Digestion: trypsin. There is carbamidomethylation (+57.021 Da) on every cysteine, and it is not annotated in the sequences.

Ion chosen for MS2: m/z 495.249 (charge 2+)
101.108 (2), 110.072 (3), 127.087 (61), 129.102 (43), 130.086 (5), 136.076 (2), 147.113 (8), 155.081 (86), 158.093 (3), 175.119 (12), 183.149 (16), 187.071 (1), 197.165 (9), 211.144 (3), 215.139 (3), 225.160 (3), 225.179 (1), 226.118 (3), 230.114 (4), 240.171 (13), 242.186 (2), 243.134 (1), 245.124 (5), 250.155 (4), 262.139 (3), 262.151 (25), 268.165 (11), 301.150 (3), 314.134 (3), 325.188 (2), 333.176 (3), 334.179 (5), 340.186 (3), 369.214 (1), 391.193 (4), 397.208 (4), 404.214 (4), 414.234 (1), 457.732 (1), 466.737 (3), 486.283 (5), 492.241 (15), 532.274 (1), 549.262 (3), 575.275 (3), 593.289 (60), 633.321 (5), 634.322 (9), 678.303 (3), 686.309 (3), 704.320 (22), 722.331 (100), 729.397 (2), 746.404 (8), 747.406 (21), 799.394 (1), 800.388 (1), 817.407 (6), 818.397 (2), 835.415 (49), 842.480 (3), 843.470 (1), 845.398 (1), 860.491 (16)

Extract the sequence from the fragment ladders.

For the precursor at m/z 495.249 in charge state 2+, the neutral mass is 988.483 Da.

y series, read from the C-terminus, beginning at water plus a proton (19.018):
y1 175.119: +156.101 = R
y2 262.151: +87.032 = S
y3 391.193: +129.042 = E
y4 492.241: +101.048 = T
y5 593.289: +101.048 = T
y6 722.331: +129.042 = E
y7 835.415: +113.084 = L/I
From the final y ion to the whole peptide (MH+): 154.08 = perhaps G + P (order unknown)

b ions read from the N-terminal end; the starting point is a proton (1.007):
b2 155.081: +154.074 = perhaps G + P (order unknown)
b3 268.165: +113.084 = L/I
b4 397.208: +129.043 = E

From these steps alone: [154.074]LETTESR. Each L may be isoleucine.

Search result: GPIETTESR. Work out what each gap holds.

Gap 154.074 -> GP (154.074)
Total: 988.483 Da calculated, 988.483 Da from the precursor.

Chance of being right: 0.99
What each peak is: y(1) 175.119, y(2) 262.151, y(3) 391.193, y(4) 492.241, y(5) 593.289, y(6) 722.331, y(7) 835.415, y(8)++ 466.737, b(2) 155.081, b(3) 268.165, b(4) 397.208, y(1)-NH3 158.093, y(2)-NH3 245.124, y(5)-H2O 575.275, y(6)-H2O 704.320, y(7)-H2O 817.407, y(8)-H2O++ 457.732, b(3)-H2O 250.155, a(2) 127.087, a(3) 240.171, a(4) 369.214, int(PI-CO) 183.149, int(PI) 211.144, int(IE-CO) 215.139, int(IE) 243.134, int(PIE) 340.186